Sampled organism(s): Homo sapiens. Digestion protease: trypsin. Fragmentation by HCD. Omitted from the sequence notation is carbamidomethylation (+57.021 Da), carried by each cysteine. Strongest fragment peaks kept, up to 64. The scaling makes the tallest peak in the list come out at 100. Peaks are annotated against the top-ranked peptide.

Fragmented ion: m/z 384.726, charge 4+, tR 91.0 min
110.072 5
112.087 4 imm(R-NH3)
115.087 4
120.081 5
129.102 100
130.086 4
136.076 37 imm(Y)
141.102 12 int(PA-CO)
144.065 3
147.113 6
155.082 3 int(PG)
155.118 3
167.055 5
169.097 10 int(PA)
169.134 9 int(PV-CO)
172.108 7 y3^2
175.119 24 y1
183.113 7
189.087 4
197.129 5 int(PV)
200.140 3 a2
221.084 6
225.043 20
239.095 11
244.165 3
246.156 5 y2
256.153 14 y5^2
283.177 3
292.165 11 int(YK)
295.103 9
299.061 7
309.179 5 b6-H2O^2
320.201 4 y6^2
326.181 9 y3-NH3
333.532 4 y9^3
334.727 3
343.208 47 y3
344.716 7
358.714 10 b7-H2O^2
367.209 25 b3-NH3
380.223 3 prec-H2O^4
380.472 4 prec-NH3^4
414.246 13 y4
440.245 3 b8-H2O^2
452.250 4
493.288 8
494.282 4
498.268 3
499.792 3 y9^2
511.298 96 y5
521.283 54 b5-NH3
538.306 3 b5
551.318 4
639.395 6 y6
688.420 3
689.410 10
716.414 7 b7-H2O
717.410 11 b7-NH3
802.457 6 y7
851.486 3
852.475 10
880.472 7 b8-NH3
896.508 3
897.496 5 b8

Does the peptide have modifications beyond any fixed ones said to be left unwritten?
The answer is no.

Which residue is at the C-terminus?
Arginine, R.

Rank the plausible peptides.
QVRPGPVYKPAPAR
Confidence in the match: 99%